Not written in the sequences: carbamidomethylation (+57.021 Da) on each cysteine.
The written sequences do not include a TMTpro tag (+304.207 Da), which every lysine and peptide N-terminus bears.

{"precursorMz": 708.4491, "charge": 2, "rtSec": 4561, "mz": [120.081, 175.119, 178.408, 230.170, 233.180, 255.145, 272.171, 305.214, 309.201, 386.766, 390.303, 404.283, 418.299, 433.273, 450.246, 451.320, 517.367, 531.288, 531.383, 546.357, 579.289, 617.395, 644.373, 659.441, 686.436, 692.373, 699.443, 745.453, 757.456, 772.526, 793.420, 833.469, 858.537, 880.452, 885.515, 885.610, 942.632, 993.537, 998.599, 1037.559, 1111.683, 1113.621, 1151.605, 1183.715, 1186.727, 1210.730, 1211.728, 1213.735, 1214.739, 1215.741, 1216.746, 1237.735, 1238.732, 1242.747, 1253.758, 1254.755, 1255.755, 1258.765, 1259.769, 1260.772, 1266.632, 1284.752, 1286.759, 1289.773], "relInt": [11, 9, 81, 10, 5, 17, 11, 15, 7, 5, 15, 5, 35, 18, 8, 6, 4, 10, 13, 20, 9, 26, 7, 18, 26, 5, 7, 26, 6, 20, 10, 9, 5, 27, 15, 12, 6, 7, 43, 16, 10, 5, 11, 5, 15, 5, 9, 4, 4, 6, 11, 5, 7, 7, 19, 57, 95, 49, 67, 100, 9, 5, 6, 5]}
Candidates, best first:
1. IIQLLGTTPR (0.99)
PTMs: only the fixed ones; Calculated mass: 1414.8832 Da; Backbone bonds with an ion: 8 of 9; Residues the ladder does not order: none
Explained peaks: 175.119: y1, 255.145: y2-17, 272.171: y2, 305.214: intact tag, 390.303: a1, 418.299: b1, 531.288: y5, 531.383: b2, 644.373: y6, 659.441: b3, 699.443: parent-18^2, 757.456: y7, 772.526: b4, 885.515: y8, 885.610: b5, 942.632: b6, 998.599: y9

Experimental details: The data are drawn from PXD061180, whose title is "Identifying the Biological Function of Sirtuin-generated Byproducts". The sample was sourced from Homo sapiens. Sample details: strain: HCT116; material: cell lysate; extract: soluble fraction after 48-58 °C heat gradient; multiplexed treatments: water control, O-acetyl-ADP-ribose, ADP-ribose, nicotinamide, NAD, AMP (1 mM each). The protease used was trypsin. Fragmentation: HCD; instrument: Orbitrap Fusion Lumos.